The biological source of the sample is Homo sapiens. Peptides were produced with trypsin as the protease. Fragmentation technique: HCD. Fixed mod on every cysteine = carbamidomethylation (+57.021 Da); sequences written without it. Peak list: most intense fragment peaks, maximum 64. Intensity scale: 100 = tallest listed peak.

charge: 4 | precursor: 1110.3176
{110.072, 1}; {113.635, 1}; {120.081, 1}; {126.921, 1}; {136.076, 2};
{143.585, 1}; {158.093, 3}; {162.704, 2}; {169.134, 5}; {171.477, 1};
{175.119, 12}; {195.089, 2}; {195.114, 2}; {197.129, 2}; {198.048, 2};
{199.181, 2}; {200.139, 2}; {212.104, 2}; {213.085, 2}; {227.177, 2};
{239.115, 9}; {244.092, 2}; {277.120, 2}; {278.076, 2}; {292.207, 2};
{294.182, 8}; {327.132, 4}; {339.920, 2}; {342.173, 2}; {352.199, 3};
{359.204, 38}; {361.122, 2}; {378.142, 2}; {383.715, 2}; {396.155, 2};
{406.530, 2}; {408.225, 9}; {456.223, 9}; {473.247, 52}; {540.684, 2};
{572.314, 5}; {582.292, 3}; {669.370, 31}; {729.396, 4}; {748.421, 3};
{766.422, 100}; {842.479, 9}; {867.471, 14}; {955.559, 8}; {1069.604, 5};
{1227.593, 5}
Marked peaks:
766.422 y7
473.247 y4
359.204 y3
669.370 y6
867.471 y8
175.119 y1
239.115 b2
842.479 b7
456.223 y4-NH3
408.225 internal PPVN
294.182 internal PPV
955.559 b8
1227.593 y11
572.314 y5
1069.604 b9
169.134 internal PV-CO
729.396 b6
327.132 internal NPD
352.199 b3
158.093 y1-NH3
244.092 internal DQ
361.122 internal NDM
383.715 y7++
195.114 internal PP
277.120 internal FE
136.076 imm Y
227.177 internal LI
197.129 internal PV
199.181 internal LI-CO
212.104 internal NP
120.081 imm F
110.072 imm H
What it could be:
* THLYTLILNPDNSFEILVDQSVVNSGNLLNDMTPPVNPSR picked at isotope +1: probable
Monoisotopic mass: 4436.2322 Da
Backbone bonds with an ion: 14 of 39